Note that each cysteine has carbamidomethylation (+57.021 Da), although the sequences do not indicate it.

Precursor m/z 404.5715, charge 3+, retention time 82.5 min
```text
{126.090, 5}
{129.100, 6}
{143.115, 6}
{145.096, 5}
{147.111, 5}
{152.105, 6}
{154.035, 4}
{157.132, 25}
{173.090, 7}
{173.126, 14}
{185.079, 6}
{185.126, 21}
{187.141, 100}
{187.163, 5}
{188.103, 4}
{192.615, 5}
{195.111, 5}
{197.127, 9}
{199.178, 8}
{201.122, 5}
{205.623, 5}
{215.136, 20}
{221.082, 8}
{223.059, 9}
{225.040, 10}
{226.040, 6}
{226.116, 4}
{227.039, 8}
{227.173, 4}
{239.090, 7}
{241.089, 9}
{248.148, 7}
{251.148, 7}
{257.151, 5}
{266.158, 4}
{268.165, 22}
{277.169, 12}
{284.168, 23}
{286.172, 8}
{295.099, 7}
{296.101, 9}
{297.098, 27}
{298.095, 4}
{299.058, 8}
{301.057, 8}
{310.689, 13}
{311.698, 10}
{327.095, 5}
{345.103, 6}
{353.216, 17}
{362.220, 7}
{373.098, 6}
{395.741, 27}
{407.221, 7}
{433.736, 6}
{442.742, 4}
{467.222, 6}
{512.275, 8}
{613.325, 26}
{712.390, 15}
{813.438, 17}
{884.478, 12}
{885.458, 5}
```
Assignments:
147.111 y_1 +K
284.168 y_2 +H
512.275 y_4 +DL
613.325 y_5 +T
712.390 y_6 +V
813.438 y_7 +T
407.221 y_7²⁺
884.478 y_8 +A
442.742 y_8²⁺
215.136 b_2 +TL
129.100 y_1-H2O
266.158 y_2-H2O
433.736 y_8-H2O²⁺
197.127 b_2-H2O
187.141 a_2
286.172 int. LAT
467.222 int. TDLH
Peptide call: TLLATVTDLHK 99%
Mass error: +0.4 ppm | Intensity explained: 40% | Bond coverage: 8 of 10 | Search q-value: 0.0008 | Precursor neutral mass: 1210.693 Da | Order taken from the database: T1-L2, D8-L9

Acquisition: Experimental condition: organism: Nicotiana benthamiana. The proteins underwent trypsin digestion. The measurements used Orbitrap Exploris 480 as the mass spectrometer and HCD for fragmentation.